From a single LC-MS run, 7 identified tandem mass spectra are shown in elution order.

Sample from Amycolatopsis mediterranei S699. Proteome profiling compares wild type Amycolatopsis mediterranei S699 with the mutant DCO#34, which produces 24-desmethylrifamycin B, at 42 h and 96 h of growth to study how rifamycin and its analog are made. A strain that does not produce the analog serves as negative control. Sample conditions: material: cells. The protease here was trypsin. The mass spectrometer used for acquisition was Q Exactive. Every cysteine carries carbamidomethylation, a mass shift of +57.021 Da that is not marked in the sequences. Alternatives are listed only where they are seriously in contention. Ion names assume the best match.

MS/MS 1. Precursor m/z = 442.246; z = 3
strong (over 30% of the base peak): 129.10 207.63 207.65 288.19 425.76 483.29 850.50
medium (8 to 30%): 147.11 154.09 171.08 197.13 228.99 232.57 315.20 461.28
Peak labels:
m/z 129.10: y1-H2O
m/z 147.11: y1
m/z 315.20: y3
m/z 425.76: y9^2+
m/z 461.28: y10^2+
m/z 483.29: y5
m/z 850.50: y9
Peptide: QSSTAPAAKPAPAK [strong]
Mods: none; Chemical formula: C57H97N17O19; Theoretical neutral mass: 1323.7147 Da; Source protein: Alpha-ketoglutarate decarboxylase (kgd, A0A9R0P5B5)

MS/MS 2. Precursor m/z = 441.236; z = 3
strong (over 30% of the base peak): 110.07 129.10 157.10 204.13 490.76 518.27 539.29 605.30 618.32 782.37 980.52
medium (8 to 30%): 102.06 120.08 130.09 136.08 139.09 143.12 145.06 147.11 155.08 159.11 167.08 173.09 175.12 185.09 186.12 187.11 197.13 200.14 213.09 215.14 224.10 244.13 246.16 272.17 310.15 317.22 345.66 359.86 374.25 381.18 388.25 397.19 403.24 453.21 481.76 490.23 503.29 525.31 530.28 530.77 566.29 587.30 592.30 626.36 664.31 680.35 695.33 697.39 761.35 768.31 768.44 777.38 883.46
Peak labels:
m/z 102.06: Imm-E
m/z 120.08: b2-NH3^2+
m/z 129.10: y1-H2O
m/z 130.09: y1-NH3
m/z 147.11: y1
m/z 374.25: y3
m/z 403.24: b3
m/z 503.29: y4
m/z 518.27: b4
m/z 587.30: b5-H2O
m/z 605.30: b5
m/z 618.32: y5
Peptide: RVFDSVDEARK [very strong]
Mods: none; Chemical formula: C56H92N18O19; Theoretical neutral mass: 1320.6786 Da; Source protein: Threonine--tRNA ligase (thrS, A0A9R0UAJ9)
Further peaks fit a co-eluting peptide: VGSPPDAATHAIGK, 3+, precursor 440.90. Ions: b2 157.10, y2 204.13, b3 244.13, y3 317.22, y4 388.25, y5 525.31, y6 626.36, b8 695.33, y7 697.39, y8 768.44, y9 883.46, y10 980.52

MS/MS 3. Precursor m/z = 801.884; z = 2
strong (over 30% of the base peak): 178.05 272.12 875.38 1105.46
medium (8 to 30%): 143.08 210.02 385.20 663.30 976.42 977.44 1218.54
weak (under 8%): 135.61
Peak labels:
m/z 143.08: b2
m/z 272.12: b3
m/z 385.20: b4
m/z 663.30: y7
m/z 875.38: y9
m/z 976.42: y10
m/z 1105.46: y11
m/z 1218.54: y12
Peptide: AAELLETPDGSDASAR [strong]
Mods: none; Chemical formula: C65H107N19O28; Theoretical neutral mass: 1601.7533 Da; Source protein: Chromosome segregation ATPase (RAM_14190, A0A9R0NVD5)

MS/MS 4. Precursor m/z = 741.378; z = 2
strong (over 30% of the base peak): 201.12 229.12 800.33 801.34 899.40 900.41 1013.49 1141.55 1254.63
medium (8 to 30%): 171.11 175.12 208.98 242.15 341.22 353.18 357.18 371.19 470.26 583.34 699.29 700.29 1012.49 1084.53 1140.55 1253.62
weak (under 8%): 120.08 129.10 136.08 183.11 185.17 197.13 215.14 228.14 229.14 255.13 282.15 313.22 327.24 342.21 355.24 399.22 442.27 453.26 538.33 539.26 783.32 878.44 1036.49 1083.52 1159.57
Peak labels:
m/z 136.08: Imm-Y
m/z 171.11: IG internal
m/z 175.12: y1
m/z 201.12: a2
m/z 229.12: b2
m/z 242.15: IGA internal
m/z 341.22: GALV internal
m/z 342.21: b3
m/z 355.24: IGAL internal
m/z 371.19: EIGA internal
m/z 399.22: b4
m/z 442.27: a5
m/z 470.26: b5
m/z 539.26: y4
m/z 583.34: b6
m/z 699.29: y5
m/z 783.32: y6-NH3
m/z 800.33: y6
m/z 899.40: y7
m/z 1012.49: y8
m/z 1083.52: y9
m/z 1140.55: y10
m/z 1253.62: y11
Peptide: VEIGALVTCNSYR [very strong]
Mods: only the fixed ones; Chemical formula: C63H104N18O21S; Theoretical neutral mass: 1480.7344 Da; Source protein: Luciferase-like domain-containing protein (RAM_11815, A0A9R0NUG8)

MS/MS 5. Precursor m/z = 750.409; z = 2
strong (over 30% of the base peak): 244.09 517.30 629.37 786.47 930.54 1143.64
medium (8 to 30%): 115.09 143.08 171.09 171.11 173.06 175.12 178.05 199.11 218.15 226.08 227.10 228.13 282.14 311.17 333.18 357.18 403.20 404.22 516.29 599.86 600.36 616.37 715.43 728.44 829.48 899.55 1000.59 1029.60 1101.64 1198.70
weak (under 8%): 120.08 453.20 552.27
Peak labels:
m/z 175.12: y1
m/z 226.08: b2-H2O
m/z 228.13: NL internal
m/z 244.09: b2
m/z 357.18: b3
m/z 403.20: y3
m/z 453.20: b4-H2O
m/z 516.29: y4
m/z 552.27: b5-H2O
m/z 629.37: y5
m/z 728.44: y6
m/z 829.48: y7
m/z 930.54: y8
m/z 1029.60: y9
m/z 1143.64: y10
Peptide: ENLNVTTVLLNNR [very strong]
Mods: none; Chemical formula: C63H110N20O22; Theoretical neutral mass: 1498.8104 Da; Source protein: Acetolactate synthase I/II/III large subunit (RAM_40515, A0A9R0P5G3)
Further peaks fit a co-eluting peptide: GDEPTTLAVVALDAK, 2+, precursor 750.40. Ions: b2 173.06, y2 218.15, y3 333.18, y5 517.30, y6 616.37, y7 715.43, y8 786.47, y9 899.55, y11 1101.64, y12 1198.70

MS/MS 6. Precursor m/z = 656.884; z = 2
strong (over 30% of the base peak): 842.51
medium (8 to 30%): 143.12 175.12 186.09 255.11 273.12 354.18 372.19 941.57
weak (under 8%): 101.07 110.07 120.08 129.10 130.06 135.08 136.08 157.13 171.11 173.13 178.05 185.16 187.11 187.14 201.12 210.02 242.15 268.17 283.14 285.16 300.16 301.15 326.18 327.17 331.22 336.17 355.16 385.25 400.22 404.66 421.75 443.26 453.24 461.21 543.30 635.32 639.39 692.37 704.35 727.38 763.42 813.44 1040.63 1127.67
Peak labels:
m/z 143.12: VA-CO internal
m/z 171.11: VA internal
m/z 173.13: VT-CO internal
m/z 175.12: y1
m/z 186.09: b2
m/z 187.11: SV internal
m/z 201.12: VT internal
m/z 255.11: b3-H2O
m/z 273.12: b3
m/z 301.15: NSV internal
m/z 354.18: b4-H2O
m/z 355.16: b4-NH3
m/z 372.19: b4
m/z 421.75: y8^2+
m/z 453.24: b5-H2O
m/z 842.51: y8
m/z 941.57: y9
m/z 1127.67: y11
Peptide: ANSVVPSVTVAIR [strong]
Mods: none; Chemical formula: C57H101N17O18; Theoretical neutral mass: 1311.7510 Da; Source protein: NUDIX hydrolase (RAM_01920, A0A9R0U5T9)

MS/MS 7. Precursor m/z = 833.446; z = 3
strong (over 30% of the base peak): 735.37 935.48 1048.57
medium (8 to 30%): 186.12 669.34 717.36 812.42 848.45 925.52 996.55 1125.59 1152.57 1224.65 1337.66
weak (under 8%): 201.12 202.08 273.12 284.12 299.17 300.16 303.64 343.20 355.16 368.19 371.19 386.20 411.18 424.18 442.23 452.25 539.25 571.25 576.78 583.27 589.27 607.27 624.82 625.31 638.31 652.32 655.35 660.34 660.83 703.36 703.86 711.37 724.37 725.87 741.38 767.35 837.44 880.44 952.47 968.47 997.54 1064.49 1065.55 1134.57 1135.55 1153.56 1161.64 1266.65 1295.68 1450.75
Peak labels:
m/z 186.12: b2
m/z 201.12: LS internal
m/z 202.08: SN internal
m/z 273.12: SNA internal
m/z 284.12: PGE internal
m/z 299.17: NAL internal
m/z 355.16: PEQ internal
m/z 368.19: y7^2+
m/z 371.19: EQL internal
m/z 386.20: LSNA internal
m/z 411.18: PSPE internal
m/z 452.25: y4
m/z 539.25: PSPEQ internal
m/z 583.27: PEQLD internal
m/z 624.82: b12-H2O^2+
m/z 625.31: b12-NH3^2+
m/z 638.31: y6
m/z 652.32: PSPEQL internal
m/z 660.34: b13-H2O^2+
m/z 660.83: b13-NH3^2+
m/z 669.34: b13^2+
m/z 717.36: y7-H2O
m/z 724.37: b7
m/z 725.87: b14^2+
m/z 735.37: y7
m/z 837.44: b8
m/z 848.45: y8
m/z 935.48: y9
m/z 952.47: b9
m/z 1048.57: y10
m/z 1065.55: b10
m/z 1134.57: b11-H2O
m/z 1135.55: b11-NH3
m/z 1152.57: b11
m/z 1161.64: y11
m/z 1266.65: b12
m/z 1337.66: b13
m/z 1450.75: b14
Peptide: GKPSPEQLDLSNALLSLPGEGTFK [very strong]
Mods: none; Chemical formula: C111H180N28O37; Theoretical neutral mass: 2497.3064 Da; Source protein: Aminotransferase (RAM_12395, A0A9R0NUL8)